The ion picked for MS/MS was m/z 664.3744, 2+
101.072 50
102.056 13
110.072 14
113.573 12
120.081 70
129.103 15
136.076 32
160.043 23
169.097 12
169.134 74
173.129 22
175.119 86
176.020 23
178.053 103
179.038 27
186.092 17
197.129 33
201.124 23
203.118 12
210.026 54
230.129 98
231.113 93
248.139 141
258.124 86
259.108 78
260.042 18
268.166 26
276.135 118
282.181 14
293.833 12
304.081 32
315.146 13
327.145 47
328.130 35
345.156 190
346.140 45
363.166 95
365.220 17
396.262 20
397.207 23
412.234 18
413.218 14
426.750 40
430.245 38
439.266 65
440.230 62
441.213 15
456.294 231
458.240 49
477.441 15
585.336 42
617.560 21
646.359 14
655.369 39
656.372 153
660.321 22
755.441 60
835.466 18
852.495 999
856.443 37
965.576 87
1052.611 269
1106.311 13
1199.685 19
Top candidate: QFSLPVAEPALR
Assignment confidence: very high, 99%
Chemical formula: C61H98N16O17
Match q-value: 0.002
Species: Homo sapiens
Precursor neutral mass: 1326.734 Da
Identified fragments:
101.072 a1
102.056 imm(E)
120.081 imm(F)
169.097 int. PA
169.134 int. PV-CO
173.129 int. SL-CO
175.119 y1
197.129 int. PV
201.124 int. SL
248.139 a2
258.124 b2-H2O
259.108 b2-NH3
268.166 int. PVA
276.135 b2
282.181 int. PAL
345.156 b3-H2O
346.140 b3-NH3
363.166 b3
397.207 int. PVAE
426.750 y8 2+
439.266 y4-NH3
456.294 y4
458.240 b4-H2O
585.336 y5
655.369 parent-H2O 2+
656.372 y6
755.441 y7
835.466 y8-NH3
852.495 y8
965.576 y9
1052.611 y10
1199.685 y11

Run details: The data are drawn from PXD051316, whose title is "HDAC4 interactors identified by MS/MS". Sample from Homo sapiens. Conditions of this sample: strain: SK-LMS-1; material: cell lysate; genotype: HDAC4-GFP expression; treatment: HDAC4-GFP pull-down (GFP-Trap beads); extract: immunoprecipitate, in-gel trypsin digest; method: nano LC-MS/MS, Top20 data-dependent acquisition. Proteolysis: trypsin. Fragmentation method: HCD.